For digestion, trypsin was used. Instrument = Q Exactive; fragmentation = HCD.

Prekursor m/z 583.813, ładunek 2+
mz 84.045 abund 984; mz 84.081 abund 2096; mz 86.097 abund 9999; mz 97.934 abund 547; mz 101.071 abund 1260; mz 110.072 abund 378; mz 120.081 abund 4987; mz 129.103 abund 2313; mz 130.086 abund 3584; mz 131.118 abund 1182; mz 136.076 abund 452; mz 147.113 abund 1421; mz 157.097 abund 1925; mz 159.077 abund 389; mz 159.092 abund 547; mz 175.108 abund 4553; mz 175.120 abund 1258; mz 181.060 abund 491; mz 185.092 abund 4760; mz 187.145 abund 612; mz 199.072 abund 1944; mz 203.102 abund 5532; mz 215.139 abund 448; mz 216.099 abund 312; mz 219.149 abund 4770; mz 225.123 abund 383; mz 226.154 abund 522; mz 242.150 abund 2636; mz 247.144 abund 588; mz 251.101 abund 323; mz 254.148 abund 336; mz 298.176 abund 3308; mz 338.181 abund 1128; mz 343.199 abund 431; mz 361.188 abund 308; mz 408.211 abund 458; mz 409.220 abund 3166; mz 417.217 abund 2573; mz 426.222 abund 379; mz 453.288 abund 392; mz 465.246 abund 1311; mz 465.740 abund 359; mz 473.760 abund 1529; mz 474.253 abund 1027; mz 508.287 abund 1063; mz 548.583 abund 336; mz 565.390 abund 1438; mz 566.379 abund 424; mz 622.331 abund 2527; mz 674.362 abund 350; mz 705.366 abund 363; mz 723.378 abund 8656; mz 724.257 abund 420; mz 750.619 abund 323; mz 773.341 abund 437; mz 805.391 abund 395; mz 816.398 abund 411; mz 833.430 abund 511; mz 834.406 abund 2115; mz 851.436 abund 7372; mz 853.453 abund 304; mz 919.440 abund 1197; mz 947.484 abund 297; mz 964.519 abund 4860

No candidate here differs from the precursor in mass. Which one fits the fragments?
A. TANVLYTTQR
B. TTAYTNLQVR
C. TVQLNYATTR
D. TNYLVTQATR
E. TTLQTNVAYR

E, sequence TTLQTNVAYR.

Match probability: 99%
Ion assignments: L/I immonium at 86.10, y6 at 723.38, y7 at 851.44, b2 at 203.10, y8 at 964.52, b2-H2O at 185.09, a2 at 175.11, b3-H2O at 298.18, y3 at 409.22, int(LQ) at 242.15, y7-H2O^2+ at 417.22, y5 at 622.33, y7-NH3 at 834.41, y8-H2O^2+ at 473.76, Q immonium at 101.07, y1 at 175.12, y2 at 338.18, y4 at 508.29, y8-NH3^2+ at 474.25, Q-NH3 immonium at 84.05, int(TL-CO) at 187.15, y7-H2O at 833.43, Y immonium at 136.08, int(TL) at 215.14, int(TLQ) at 343.20, y7^2+ at 426.22, y6-H2O at 705.37, int(TN) at 216.10